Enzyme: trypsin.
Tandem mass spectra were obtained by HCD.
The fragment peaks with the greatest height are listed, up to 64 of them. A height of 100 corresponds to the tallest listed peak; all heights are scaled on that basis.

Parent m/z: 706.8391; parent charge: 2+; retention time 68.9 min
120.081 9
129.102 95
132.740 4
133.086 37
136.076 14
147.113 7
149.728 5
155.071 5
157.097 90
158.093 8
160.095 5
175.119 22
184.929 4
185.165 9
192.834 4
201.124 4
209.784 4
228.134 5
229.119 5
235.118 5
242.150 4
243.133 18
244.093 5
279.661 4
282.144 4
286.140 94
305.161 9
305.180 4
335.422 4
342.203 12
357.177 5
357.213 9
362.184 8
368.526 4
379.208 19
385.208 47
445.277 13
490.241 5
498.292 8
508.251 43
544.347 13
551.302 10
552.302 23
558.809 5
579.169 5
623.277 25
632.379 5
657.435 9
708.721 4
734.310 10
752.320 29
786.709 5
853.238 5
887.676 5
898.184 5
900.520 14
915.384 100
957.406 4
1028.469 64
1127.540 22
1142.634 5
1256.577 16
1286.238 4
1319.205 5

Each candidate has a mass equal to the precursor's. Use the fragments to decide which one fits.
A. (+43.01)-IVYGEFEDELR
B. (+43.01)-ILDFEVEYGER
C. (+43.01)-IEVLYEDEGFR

C
Matching the b and y ions to the spectrum gives 3 for A, 5 for B and 13 for C.

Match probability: 99%
What each peak is: 120.08: F immonium; 129.10: a1; 136.08: Y immonium; 157.10: b1; 158.09: y1-NH3; 175.12: y1; 201.12: int. EV-CO; 229.12: int. EV; 286.14: b2; 305.16: y2-NH3; 342.20: int. EVL; 357.21: a3; 362.18: y3-NH3; 379.21: y3; 385.21: b3; 490.24: y4-H2O; 498.29: b4; 508.25: y4; 623.28: y5; 734.31: y6-H2O; 752.32: y6; 915.38: y7; 1028.47: y8; 1127.54: y9; 1256.58: y10